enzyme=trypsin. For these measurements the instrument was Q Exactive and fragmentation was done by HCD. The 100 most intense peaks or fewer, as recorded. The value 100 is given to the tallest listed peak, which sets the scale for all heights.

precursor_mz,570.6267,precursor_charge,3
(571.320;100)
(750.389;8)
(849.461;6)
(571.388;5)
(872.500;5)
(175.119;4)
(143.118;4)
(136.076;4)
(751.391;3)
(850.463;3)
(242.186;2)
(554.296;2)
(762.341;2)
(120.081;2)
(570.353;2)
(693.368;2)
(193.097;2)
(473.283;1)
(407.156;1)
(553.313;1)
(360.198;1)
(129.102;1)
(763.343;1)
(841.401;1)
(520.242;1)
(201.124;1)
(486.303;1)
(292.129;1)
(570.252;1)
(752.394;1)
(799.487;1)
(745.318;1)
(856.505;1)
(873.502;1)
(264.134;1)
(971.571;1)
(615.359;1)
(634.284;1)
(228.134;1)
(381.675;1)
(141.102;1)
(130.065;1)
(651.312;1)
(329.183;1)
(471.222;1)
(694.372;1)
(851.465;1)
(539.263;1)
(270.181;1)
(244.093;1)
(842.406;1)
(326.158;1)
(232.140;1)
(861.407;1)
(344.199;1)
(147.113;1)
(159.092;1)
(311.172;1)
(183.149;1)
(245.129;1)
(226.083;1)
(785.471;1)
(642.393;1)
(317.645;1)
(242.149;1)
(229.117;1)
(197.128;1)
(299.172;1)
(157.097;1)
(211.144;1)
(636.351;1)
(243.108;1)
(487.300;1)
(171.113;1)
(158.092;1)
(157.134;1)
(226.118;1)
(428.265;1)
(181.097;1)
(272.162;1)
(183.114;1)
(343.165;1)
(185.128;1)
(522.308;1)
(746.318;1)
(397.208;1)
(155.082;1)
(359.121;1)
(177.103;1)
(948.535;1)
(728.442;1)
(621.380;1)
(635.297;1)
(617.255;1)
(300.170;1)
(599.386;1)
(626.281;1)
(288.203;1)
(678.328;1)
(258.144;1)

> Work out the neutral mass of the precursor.
1708.858 Da, found by subtracting 1.00728 from the m/z and multiplying the difference by 3.

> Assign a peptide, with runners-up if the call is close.
  YQDLNQVVGGYLQGR (prob. 99%)

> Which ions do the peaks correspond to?
136.08 imm. Y, 158.09 y(1)-NH3, 175.12 y(1), 232.14 y(2), 264.13 a(2), 292.13 b(2), 299.17 internal-LQG, 360.20 y(3), 407.16 b(3), 471.22 internal-QDLN, 473.28 y(4), 520.24 b(4), 617.26 b(5)-NH3, 634.28 b(5), 636.35 y(5), 693.37 y(6), 694.37 y(6) isotope, 745.32 b(6)-NH3, 746.32 b(6)-NH3 isotope, 750.39 y(7), 751.39 y(7) isotope, 752.39 y(7) 2nd isotope, 762.34 b(6), 763.34 b(6) isotope, 849.46 y(8), 850.46 y(8) isotope, 851.47 y(8) 2nd isotope, 861.41 b(7), 948.54 y(9)

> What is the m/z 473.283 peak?
The annotation at m/z 473.283 is y(4), which stands for the last 4 residues (LQGR), charge 1+.

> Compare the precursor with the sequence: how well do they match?
The m/z calculates to 570.6250, so the error is +2.9 ppm.

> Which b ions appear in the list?
b2, b3, b4, b5, b6 and b7.

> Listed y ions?
y1, y2, y3, y4, y5, y6, y7, y8 and y9.